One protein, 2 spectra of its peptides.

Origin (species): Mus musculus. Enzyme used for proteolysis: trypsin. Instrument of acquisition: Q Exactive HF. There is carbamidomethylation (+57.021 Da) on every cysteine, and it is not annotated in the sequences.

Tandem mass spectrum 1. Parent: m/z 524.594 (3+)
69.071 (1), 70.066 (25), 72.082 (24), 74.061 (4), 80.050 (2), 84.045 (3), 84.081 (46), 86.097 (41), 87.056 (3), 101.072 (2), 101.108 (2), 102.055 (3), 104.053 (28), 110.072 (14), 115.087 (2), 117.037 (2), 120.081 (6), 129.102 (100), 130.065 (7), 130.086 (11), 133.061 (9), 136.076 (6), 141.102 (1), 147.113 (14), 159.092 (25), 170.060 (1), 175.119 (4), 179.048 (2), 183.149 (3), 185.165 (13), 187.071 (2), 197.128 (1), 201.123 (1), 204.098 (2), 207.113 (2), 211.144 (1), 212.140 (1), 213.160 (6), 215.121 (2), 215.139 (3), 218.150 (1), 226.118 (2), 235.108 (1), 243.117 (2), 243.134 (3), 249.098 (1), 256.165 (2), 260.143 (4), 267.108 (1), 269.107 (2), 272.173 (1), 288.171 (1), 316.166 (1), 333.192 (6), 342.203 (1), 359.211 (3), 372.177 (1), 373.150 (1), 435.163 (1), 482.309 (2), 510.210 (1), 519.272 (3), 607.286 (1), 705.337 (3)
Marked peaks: 147.113 y1, 74.061 y1^2+, 333.192 y2, 519.272 y3, 705.337 y5, 607.286 y9^2+, 260.143 b2, 359.211 b3, 129.102 y1-H2O, 130.086 y1-NH3, 316.166 y2-NH3, 243.117 b2-NH3, 342.203 internal VLE, 372.177 internal LEE, 373.150 internal GEW, 510.210 internal HGEW, 72.082 imm V, 84.045 imm E-H2O, 84.081 imm K-NH3, 86.097 imm L/I, 101.108 imm K, 102.055 imm E, 104.053 imm M, 110.072 imm H, 159.092 imm W
Top hit: MKVLEEHGEWWK [very strong, 99%]

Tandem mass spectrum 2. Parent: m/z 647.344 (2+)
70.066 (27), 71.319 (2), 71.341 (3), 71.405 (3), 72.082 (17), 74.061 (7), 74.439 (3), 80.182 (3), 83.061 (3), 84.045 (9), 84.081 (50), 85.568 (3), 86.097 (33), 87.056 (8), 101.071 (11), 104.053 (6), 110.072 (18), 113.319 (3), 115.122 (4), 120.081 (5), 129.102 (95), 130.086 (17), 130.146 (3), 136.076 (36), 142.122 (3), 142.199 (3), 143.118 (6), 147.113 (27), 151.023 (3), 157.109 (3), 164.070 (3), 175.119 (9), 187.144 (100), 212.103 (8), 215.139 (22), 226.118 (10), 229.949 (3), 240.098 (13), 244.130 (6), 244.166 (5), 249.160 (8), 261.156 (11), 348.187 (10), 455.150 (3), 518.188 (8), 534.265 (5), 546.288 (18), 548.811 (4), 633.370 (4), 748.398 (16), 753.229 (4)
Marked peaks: 147.113 y1, 261.156 y2, 348.187 y3, 546.288 y5, 215.139 b2, 633.370 b5, 748.398 b6, 129.102 y1-H2O, 130.086 y1-NH3, 244.130 y2-NH3, 74.061 a1, 187.144 a2, 534.265 internal YVRD, 70.066 imm P, 72.082 imm V, 84.081 imm K-NH3, 86.097 imm L/I, 87.056 imm N, 136.076 imm Y
Top hit: TIYVRDPTSNK [very strong, 99%]

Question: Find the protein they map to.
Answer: Tyrosine-protein kinase Lyn (Lyn, P25911).

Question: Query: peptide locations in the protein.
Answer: TIYVRDPTSNK (30-40), MKVLEEHGEWWK (90-101).

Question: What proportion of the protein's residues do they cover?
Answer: The peptides cover 23 of the 512 residues, i.e. 4%.